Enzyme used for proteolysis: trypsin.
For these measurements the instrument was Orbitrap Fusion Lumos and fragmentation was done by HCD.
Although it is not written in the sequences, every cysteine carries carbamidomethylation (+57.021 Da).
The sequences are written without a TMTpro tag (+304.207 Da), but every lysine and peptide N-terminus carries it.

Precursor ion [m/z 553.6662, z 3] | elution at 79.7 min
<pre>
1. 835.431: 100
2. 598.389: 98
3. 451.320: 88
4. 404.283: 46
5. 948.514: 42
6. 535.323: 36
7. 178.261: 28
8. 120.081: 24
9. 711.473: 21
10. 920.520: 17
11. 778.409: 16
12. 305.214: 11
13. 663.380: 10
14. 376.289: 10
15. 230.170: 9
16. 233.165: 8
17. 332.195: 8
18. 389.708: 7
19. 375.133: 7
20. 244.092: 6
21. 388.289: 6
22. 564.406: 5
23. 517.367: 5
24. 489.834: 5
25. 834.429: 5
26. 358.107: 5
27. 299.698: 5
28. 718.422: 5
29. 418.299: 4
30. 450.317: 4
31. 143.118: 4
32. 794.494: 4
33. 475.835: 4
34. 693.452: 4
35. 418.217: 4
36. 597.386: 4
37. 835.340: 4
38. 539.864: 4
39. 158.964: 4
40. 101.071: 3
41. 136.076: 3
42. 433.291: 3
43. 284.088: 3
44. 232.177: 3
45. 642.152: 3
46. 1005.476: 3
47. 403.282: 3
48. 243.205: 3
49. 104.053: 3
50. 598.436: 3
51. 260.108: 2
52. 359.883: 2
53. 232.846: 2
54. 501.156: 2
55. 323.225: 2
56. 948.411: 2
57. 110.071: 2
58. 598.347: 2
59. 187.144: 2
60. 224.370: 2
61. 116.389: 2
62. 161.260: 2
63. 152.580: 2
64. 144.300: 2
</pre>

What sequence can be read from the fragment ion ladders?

The precursor ion (m/z 553.6662, charge 3+) has a neutral mass of 1657.977 Da.

The y ladder begins at 19.018 (water plus a proton) and is read from the C-terminus:
y1 451.320: +432.302 = K(+304.21)
y2 598.389: +147.069 = F
y3 711.473: +113.084 = L/I
What is left from the last y ion to MH+: 947.51 = a stretch of undetermined residues

b ions read from the N-terminal end; the starting point is a proton (1.007):
b1 404.283: +403.276 = V with the terminal +304.21
b2 535.323: +131.040 = M
b3 663.380: +128.057 = Q
b4 778.409: +115.029 = possibly D
b5 835.431: +57.022 = G
b6 948.514: +113.083 = L/I
MH+ - H2O - last b ion: 692.46 = a stretch of undetermined residues

Putting the steps together: VMQ<gap 115.029>GLLFK. This is not a full sequence. Mass does not tell L from I, so L stands for either.

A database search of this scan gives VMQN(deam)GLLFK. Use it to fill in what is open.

The gap of 115.029 is N(deam), calculated 115.027.
Its calculated mass is 1657.972 Da, and the precursor gives 1657.977.

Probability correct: 99%
Annotated peaks:
451.320 y1
598.389 y2
299.698 y2^2
711.473 y3
404.283 b1
535.323 b2
663.380 b3
778.409 b4
835.431 b5
948.514 b6
376.289 a1
920.520 a6
244.092 int QN(deam)
260.108 int MQ
375.133 int MQN(deam)
101.071 imm(Q)
104.053 imm(M)
120.081 imm(F)
305.214 whole tag